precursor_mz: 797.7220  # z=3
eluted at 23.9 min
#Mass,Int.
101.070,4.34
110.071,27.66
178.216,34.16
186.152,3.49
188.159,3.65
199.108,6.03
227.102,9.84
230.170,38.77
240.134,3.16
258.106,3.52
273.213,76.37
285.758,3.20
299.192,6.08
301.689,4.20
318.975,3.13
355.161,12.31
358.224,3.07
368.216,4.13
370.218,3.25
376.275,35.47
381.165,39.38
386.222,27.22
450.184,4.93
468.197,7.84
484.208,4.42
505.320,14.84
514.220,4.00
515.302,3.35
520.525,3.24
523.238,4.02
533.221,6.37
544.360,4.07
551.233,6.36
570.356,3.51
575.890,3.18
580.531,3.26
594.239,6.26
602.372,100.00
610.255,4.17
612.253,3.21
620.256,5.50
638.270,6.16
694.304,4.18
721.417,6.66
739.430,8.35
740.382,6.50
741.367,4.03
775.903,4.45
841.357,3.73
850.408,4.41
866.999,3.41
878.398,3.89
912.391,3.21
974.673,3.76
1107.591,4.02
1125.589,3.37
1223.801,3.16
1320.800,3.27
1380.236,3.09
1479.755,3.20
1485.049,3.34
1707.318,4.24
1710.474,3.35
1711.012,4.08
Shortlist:
1. [TMT6plex]-C[Trioxidation]STSGQAPEQEGSLHPEK[TMT6plex] - 0.90
Molecular formula: C92[13C]8H161N25[15N]2O38S
Monoisotopic mass: 2390.1426 Da
Explained intensity: 56%
Bond coverage: 8 of 17
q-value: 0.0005
Residues whose order the peaks leave open: T3-Q6, P8-L14
Peak annotations: 101.070 is imm Q, 110.071 is imm H, 199.108 is internal PE-CO, 227.102 is internal PE, 230.170 is whole tag, 301.689 is y(3)++, 355.161 is internal PEQ, 370.218 is y(4)++, 376.275 is y(1), 381.165 is b(1), 450.184 is b(2)-H2O, 468.197 is b(2), 505.320 is y(2), 551.233 is b(3)-H2O, 602.372 is y(3), 638.270 is b(4)-H2O, 721.417 is y(4)-H2O, 739.430 is y(4), 740.382 is y(11)++, 775.903 is y(12)++, 841.357 is b(6), 912.391 is b(7), 1107.591 is y(8)-H2O, 1479.755 is y(11)

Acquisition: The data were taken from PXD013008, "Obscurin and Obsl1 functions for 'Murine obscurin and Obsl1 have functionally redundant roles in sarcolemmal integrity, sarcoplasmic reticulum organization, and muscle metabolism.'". Derived from Mus musculus. Recorded for this sample: run type: fraction series; material: tibialis anterior muscle. Digestion enzyme: trypsin. Run on LTQ Orbitrap Elite, fragmented with HCD.